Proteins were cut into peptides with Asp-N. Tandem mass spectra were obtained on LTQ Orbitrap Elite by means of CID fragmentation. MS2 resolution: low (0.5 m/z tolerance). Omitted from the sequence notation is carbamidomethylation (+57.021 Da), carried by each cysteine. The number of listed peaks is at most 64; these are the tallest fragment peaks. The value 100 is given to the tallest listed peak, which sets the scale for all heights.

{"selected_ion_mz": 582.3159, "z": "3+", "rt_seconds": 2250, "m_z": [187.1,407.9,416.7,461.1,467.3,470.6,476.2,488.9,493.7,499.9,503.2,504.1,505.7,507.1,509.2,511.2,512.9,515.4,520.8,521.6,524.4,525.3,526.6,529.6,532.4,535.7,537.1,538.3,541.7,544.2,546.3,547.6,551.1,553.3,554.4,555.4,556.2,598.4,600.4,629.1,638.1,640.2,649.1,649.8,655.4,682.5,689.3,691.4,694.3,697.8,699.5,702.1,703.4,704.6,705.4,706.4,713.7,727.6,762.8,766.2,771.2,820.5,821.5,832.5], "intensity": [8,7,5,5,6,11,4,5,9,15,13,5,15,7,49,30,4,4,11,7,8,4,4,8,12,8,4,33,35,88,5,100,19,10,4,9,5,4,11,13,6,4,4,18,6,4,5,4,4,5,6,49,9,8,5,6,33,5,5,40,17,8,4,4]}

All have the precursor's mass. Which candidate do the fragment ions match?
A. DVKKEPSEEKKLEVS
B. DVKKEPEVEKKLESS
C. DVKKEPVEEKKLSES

Option A: DVKKEPSEEKKLEVS.

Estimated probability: 99%
Fragment matches: 416.7 [y7++], 511.2 [y13+++], 544.2 [y14+++], 547.6 [b14+++], 600.4 [b5+], 638.1 [y11++], 649.8 [b11++], 702.1 [y12++], 703.4 [y6+], 706.4 [b12++], 766.2 [y13++], 771.2 [b13++], 820.5 [b14++], 832.5 [y7+]